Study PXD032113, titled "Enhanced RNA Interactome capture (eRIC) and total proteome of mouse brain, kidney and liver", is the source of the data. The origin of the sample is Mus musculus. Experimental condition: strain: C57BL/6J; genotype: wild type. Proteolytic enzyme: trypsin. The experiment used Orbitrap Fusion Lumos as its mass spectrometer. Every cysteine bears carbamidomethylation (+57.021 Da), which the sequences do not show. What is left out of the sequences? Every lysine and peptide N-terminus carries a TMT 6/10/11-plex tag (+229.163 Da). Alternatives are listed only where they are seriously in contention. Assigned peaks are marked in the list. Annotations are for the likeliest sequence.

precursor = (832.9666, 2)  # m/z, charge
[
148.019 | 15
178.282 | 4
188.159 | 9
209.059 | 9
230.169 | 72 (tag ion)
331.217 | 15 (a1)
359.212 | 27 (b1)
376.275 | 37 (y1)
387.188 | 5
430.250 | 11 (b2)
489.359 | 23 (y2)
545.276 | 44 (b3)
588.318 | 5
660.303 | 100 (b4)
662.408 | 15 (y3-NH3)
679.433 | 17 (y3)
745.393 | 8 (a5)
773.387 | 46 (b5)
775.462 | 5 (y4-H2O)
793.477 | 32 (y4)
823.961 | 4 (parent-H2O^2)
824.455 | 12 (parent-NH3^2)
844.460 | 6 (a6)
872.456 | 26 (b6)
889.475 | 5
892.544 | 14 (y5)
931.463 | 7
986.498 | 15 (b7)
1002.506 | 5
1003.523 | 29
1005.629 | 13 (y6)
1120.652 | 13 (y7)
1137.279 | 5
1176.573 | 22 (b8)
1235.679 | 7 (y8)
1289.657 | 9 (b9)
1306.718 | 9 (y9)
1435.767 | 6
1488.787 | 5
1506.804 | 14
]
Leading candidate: EADDIVNW[Trp->Kynurenin]LK (high, 90%)
Chemical formula: C69[13C]8H123N15[15N]2O23 | Precursor mass error: -0.0 ppm | Share of listed intensity explained: 83% | Backbone bonds with an ion: 9 of 9 | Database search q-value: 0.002 | Protein: Protein disulfide-isomerase (P4hb, P09103) | Taxon: Mus musculus | Measured neutral mass: 1663.919 Da